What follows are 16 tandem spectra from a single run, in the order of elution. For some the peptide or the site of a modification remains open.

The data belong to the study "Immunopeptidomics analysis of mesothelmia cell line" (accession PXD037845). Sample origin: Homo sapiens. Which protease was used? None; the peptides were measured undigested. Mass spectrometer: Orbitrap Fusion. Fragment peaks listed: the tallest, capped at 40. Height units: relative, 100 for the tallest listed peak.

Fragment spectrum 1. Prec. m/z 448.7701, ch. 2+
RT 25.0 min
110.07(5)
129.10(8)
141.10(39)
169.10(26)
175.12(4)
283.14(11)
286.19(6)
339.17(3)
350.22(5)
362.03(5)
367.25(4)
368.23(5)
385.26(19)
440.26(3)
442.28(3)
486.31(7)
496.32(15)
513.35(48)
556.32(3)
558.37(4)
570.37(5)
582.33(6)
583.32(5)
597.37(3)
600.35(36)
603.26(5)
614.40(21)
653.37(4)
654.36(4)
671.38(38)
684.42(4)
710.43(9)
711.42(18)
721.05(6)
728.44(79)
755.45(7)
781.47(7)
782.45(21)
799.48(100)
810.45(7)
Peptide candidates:
  PANTPLRK (90%)
Elemental formula: C39H69N13O11 | Mass error: +1.9 ppm | Precursor neutral mass: 895.526 Da | Order not fixed by the main ion series: P5-K8
Assignments:
- y4, 513.35
- y5, 614.40
- y6, 728.44
- y7, 799.48
- b2, 169.10
- b3, 283.14
- y1-H2O, 129.10
- y2-NH3, 286.19
- y4-NH3, 496.32
- y5-NH3, 597.37
- y6-H2O, 710.43
- y6-NH3, 711.42
- y7-H2O, 781.47
- y7-NH3, 782.45
- a2, 141.10
- precursor-NH3++, 440.26
- internal PLR, 367.25

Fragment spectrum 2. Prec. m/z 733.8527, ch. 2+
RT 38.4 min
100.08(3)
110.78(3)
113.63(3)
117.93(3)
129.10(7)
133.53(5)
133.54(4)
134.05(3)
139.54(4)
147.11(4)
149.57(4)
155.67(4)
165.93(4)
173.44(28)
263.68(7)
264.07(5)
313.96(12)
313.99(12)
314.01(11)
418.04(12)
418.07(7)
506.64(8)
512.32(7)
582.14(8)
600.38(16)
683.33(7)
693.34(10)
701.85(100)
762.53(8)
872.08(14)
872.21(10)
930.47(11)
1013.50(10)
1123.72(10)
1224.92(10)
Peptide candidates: no reliable match
Precursor neutral mass: 1465.691 Da

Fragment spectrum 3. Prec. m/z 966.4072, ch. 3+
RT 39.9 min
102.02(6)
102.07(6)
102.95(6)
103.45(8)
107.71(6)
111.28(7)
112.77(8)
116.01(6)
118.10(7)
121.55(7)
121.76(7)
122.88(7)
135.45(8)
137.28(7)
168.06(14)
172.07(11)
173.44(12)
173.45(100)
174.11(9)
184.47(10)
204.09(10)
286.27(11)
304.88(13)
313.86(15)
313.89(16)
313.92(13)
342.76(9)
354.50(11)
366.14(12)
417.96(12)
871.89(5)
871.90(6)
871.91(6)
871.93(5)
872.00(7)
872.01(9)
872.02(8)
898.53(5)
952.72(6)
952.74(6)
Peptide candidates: not identified
Precursor neutral mass: 2896.200 Da

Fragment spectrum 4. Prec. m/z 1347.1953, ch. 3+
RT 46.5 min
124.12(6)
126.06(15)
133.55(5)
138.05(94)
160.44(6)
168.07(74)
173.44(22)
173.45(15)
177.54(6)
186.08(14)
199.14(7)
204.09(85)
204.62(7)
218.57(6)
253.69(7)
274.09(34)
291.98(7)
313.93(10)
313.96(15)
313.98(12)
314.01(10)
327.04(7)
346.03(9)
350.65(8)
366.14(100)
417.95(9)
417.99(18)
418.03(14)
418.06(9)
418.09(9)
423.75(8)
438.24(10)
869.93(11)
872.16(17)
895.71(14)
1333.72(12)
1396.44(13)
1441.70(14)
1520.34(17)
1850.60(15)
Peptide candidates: no reliable match
Precursor neutral mass: 4038.564 Da

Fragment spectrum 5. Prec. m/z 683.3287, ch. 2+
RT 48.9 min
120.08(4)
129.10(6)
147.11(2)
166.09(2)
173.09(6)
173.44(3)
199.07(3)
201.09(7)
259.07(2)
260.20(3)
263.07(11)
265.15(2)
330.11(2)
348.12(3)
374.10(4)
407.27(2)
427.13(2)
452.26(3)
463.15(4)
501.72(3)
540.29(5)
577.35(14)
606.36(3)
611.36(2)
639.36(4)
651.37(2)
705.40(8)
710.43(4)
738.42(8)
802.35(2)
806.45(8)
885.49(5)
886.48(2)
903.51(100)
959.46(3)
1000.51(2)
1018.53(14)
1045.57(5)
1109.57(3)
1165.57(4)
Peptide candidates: no confident match
Precursor neutral mass: 1364.643 Da

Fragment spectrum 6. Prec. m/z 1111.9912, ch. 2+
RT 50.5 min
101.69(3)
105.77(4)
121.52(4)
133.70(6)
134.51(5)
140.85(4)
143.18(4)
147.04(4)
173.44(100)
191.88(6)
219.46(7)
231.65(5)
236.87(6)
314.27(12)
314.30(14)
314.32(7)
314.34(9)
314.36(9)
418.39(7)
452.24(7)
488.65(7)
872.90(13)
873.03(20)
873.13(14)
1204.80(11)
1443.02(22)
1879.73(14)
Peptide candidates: unknown
Precursor neutral mass: 2221.968 Da

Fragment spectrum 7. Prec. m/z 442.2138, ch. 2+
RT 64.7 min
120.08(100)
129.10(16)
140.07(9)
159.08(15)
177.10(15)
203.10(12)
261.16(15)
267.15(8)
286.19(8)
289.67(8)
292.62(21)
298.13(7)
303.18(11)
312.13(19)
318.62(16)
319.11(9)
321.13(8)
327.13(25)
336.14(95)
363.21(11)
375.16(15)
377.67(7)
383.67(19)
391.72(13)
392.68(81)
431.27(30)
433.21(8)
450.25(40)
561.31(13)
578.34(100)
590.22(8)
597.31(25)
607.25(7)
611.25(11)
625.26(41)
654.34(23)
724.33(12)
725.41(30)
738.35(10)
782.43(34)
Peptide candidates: unidentified
Precursor neutral mass: 882.413 Da

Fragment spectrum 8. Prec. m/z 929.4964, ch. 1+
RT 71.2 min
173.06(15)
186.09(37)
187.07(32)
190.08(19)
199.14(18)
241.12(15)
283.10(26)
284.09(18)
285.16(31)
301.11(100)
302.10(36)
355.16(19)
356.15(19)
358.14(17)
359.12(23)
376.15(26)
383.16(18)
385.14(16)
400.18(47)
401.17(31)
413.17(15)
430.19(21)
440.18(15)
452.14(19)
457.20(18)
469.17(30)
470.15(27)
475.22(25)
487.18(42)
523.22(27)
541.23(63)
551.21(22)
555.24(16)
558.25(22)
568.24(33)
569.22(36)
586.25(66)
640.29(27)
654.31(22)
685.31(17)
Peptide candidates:
  GEDGQVVLI (95%)
Elemental formula: C40H68N10O15 | Mass error: +2.8 ppm | Precursor neutral mass: 928.489 Da | Order not fixed by the main ion series: G1-E2
Assignments:
- b2, 187.07
- b3, 302.10
- b4, 359.12
- b5, 487.18
- b6, 586.25
- b7, 685.31
- b5-H2O, 469.17
- b5-NH3, 470.15
- b6-H2O, 568.24
- b6-NH3, 569.22
- a6, 558.25
- internal GQV, 285.16
- internal DGQ, 301.11
- internal DGQV, 400.18

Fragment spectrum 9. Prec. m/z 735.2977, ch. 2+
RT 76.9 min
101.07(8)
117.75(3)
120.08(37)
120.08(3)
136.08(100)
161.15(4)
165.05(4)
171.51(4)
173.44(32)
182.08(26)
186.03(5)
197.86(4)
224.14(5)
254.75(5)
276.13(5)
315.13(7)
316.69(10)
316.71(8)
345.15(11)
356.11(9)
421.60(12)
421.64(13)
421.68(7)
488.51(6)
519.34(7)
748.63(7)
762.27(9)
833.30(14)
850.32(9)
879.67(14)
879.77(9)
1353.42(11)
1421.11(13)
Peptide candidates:
  QEDYDQAFQYY (90%)
Elemental formula: C67H84N14O24 | Mass error: +1.7 ppm | Precursor neutral mass: 1468.581 Da | Order not fixed by the main ion series: Q1-A7, F8-Q9
Assignments:
- y1, 182.08
- y2, 345.15
- b7, 850.32
- b3-NH3, 356.11
- b6-NH3, 762.27
- b7-NH3, 833.30
- a1, 101.07
- internal FQ, 276.13
- internal DQA, 315.13
- imm F, 120.08
- imm Y, 136.08

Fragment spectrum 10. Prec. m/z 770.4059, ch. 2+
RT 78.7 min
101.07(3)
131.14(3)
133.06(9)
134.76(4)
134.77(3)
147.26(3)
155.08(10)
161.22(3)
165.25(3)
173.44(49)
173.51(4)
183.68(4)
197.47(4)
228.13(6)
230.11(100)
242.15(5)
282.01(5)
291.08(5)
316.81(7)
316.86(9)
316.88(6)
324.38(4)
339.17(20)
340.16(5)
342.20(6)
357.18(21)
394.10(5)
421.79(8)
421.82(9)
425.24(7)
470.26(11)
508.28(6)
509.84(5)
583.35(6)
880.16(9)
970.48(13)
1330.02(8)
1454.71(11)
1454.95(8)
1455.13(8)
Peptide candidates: no confident match
Precursor neutral mass: 1538.797 Da

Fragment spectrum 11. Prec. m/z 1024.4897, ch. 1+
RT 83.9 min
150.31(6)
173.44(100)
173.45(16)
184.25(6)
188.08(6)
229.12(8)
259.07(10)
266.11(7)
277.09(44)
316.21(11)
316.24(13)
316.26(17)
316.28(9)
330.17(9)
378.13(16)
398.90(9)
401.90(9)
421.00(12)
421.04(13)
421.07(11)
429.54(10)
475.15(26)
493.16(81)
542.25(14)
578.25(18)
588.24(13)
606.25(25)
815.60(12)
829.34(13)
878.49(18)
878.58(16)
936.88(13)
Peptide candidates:
  M[Oxidation]ETDLLSSL (90%)
Elemental formula: C42H73N9O18S | Mass error: +2.9 ppm | Precursor neutral mass: 1023.482 Da | Order not fixed by the main ion series: M1-E2, L6-L9
Assignments:
- b2, 277.09
- b3, 378.13
- b4, 493.16
- b5, 606.25
- b4-H2O, 475.15
- b5-CH4SO, 542.25
- b5-H2O, 588.24
- a5, 578.25
- internal TDL, 330.17

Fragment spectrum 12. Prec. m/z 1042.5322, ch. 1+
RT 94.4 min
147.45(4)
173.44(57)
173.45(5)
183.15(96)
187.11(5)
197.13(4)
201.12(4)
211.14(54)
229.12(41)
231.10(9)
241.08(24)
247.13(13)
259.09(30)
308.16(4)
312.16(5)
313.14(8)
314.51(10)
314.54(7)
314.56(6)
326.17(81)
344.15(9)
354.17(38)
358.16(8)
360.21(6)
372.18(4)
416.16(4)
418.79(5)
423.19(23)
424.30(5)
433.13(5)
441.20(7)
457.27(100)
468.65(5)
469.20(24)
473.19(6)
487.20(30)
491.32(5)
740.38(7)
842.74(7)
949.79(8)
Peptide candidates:
  EELDVPLDL (95%)
Elemental formula: C46H75N9O18 | Mass error: +1.8 ppm | Precursor neutral mass: 1041.525 Da | Order not fixed by the main ion series: D8-L9
Assignments:
- y2, 247.13
- y3, 360.21
- y4, 457.27
- b2, 259.09
- b3, 372.18
- b4, 487.20
- y2-H2O, 229.12
- b4-H2O, 469.20
- a2, 231.10
- internal DVP, 312.16
- internal PLD, 326.17
- internal ELD, 358.16

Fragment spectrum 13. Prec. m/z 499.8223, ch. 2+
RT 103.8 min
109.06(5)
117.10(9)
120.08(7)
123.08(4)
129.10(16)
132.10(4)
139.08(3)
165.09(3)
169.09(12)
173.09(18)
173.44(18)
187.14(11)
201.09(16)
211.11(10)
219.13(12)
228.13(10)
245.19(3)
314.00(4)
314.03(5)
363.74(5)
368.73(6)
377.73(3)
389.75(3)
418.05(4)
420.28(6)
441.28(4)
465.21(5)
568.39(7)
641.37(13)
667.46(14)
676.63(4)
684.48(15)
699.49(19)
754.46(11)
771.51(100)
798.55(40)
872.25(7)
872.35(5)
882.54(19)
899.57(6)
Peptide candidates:
  VQSGLRILL (95%)
Elemental formula: C45H83N13O12 | Mass error: +1.6 ppm | Precursor neutral mass: 997.630 Da | Order not fixed by the main ion series: G4-R6
Assignments:
- y1, 132.10
- y2, 245.19
- y6, 684.48
- y7, 771.51
- y8, 899.57
- b2, 228.13
- b6, 641.37
- b7, 754.46
- b7++, 377.73
- y8-NH3, 882.54
- y8-H2O++, 441.28
- b2-NH3, 211.11
- b7-H2O++, 368.73

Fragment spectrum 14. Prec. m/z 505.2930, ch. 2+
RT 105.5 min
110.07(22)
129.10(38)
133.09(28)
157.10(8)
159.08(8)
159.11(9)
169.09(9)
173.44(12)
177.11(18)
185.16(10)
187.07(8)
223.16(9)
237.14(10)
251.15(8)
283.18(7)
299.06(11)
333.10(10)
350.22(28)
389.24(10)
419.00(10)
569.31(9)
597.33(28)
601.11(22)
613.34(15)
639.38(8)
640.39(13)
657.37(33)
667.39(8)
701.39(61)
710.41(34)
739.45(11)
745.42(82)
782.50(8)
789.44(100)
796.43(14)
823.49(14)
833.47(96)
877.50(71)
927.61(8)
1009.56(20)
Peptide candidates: not identified
Precursor neutral mass: 1008.571 Da

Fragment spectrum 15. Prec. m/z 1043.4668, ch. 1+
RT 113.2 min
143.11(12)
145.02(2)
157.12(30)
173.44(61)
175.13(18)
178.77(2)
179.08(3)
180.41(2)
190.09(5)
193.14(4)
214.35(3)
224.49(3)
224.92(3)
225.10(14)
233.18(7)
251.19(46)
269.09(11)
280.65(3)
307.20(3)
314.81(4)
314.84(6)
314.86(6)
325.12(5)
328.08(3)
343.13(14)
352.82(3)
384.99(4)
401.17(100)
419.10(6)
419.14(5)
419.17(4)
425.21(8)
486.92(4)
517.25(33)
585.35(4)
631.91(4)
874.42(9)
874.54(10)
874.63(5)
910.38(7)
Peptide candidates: no peptide assigned
Precursor neutral mass: 1042.460 Da

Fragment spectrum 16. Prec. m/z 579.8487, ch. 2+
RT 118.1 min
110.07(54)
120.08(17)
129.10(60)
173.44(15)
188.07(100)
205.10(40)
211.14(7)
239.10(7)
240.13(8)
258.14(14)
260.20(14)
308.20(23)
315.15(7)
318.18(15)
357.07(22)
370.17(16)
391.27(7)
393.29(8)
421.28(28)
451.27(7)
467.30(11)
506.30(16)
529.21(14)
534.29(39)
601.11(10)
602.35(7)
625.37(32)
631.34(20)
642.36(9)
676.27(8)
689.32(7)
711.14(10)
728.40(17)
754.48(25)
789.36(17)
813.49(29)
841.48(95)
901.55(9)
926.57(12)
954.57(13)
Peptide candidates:
  KEFPGLAGVKI (80%)
Precursor neutral mass: 1157.683 Da
Assignments:
- y2, 260.20
- y8, 754.48
- y9, 901.55
- b2, 258.14
- b2-H2O, 240.13
- imm F, 120.08
Probably co-isolated: KEYIPPLIW [z=2] - y1 205.10, y2 318.18, b4 534.29, y5 625.37, b5 631.34, b6 728.40, b7 841.48, b8 954.57